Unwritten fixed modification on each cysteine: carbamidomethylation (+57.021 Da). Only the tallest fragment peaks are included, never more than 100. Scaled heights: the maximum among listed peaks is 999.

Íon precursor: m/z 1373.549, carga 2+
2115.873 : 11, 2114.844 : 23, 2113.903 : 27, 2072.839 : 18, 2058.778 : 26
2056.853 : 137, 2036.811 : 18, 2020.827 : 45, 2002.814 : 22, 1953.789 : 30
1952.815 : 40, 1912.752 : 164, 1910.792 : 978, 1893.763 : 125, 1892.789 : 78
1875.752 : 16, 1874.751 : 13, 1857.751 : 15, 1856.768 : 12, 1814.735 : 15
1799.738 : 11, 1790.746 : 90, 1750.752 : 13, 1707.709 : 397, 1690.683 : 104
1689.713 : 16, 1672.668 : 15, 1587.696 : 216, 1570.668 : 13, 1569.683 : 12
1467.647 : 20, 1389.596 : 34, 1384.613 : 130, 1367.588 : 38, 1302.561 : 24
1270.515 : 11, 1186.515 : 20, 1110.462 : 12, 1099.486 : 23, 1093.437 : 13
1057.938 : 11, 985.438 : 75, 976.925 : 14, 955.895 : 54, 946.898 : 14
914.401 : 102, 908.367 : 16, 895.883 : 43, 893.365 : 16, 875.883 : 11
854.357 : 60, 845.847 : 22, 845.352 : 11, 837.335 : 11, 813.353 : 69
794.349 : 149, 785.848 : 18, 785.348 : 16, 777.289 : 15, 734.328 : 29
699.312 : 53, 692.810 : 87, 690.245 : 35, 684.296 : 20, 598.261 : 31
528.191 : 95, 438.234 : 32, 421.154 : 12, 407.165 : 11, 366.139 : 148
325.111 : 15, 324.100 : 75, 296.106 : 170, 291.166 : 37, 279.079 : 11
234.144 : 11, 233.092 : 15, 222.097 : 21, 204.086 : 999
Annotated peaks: 204.086: oxonium HexNAc, 234.144: y2, 291.166: y3, 296.106: a2, 324.100: b2, 366.139: oxonium HexHexNAc, 421.154: b3, 438.234: y4, 528.191: oxonium Hex2HexNAc, 598.261: y5, 684.296: y13-NH3^2, 692.810: y13^2, 699.312: y6, 777.289: b7-NH3, 813.353: y7, 854.357: Y0^2, 914.401: y8, 955.895: Y1^2, 985.438: y9, 1099.486: y10, 1186.515: y11, 1367.588: y13-NH3, 1384.613: y13, 1707.709: Y0, 1910.792: Y1, 2056.853: Y1+Fuc
Putative peptide: CYPTSNATNTCFGSK with an N-glycan of composition HexNAc2Hex3Fuc1 (+1038.375 Da); the site is not settled
Confidence: 0.90
Alternative assignments: none found
Observed mass: 2745.083 Da

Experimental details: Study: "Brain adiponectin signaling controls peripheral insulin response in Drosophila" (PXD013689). Biological source: Drosophila melanogaster. Digestion enzyme: trypsin. Acquisition was done on Q Exactive.